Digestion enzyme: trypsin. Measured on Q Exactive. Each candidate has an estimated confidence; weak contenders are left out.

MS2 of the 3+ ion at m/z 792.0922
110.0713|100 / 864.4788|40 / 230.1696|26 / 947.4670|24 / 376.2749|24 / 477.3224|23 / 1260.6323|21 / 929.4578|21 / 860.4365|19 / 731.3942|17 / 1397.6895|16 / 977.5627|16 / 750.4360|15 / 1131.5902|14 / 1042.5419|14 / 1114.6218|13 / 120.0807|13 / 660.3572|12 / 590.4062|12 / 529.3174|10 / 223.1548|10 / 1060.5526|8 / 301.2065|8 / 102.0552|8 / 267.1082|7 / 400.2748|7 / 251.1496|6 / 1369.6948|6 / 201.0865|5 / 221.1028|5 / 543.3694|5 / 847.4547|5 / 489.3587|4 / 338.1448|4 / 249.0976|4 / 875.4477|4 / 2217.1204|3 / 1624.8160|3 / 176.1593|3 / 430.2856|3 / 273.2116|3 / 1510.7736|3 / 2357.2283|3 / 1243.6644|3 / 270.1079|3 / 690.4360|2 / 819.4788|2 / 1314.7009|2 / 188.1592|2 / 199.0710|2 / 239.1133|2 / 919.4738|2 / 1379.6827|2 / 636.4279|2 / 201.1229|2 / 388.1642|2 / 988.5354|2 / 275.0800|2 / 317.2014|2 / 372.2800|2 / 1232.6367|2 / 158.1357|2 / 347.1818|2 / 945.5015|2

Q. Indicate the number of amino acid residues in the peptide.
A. 17 residues.

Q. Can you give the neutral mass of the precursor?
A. Neutral mass = 3 × (m/z − 1.00728) = 2373.255 Da.

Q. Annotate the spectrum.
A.
| m/z | ion |
|---|---|
| 102.0552 | imm. E |
| 110.0713 | imm. H |
| 201.0865 | int AE |
| 201.1229 | int SL |
| 223.1548 | int HI-CO |
| 230.1696 | whole tag |
| 239.1133 | int EH-CO |
| 249.0976 | int EH-H2O |
| 251.1496 | int HI |
| 267.1082 | int EH |
| 273.2116 | a1+ |
| 275.0800 | int NC[+57.0215] |
| 301.2065 | b1+ |
| 338.1448 | int AEH |
| 372.2800 | a2+ |
| 376.2749 | y1+ |
| 388.1642 | int INC[+57.0215] |
| 400.2748 | b2+ |
| 477.3224 | y2+ |
| 529.3174 | b3+ |
| 590.4062 | y3+ |
| 660.3572 | b4+ |
| 731.3942 | b5+ |
| 750.4360 | y4+ |
| 847.4547 | y5-NH3+ |
| 860.4365 | b6+ |
| 864.4788 | y5+ |
| 919.4738 | a7+ |
| 929.4578 | b7-H2O+ |
| 947.4670 | b7+ |
| 977.5627 | y6+ |
| 1042.5419 | b8-H2O+ |
| 1060.5526 | b8+ |
| 1114.6218 | y7+ |
| 1131.5902 | b9+ |
| 1232.6367 | a10+ |
| 1243.6644 | y8+ |
| 1260.6323 | b10+ |
| 1314.7009 | y9+ |
| 1369.6948 | a11+ |
| 1379.6827 | b11-H2O+ |
| 1397.6895 | b11+ |
| 1510.7736 | b12+ |
| 1624.8160 | b13+ |

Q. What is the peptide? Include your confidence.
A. [+229.1629]-AVEMAESLAEHINC[+57.0215]LTK[+229.1629]
Chance of being right: 99%

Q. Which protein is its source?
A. Reticulon-like protein (NEMVEDRAFT_v1g139520, A7SZV0), residues 86 to 102.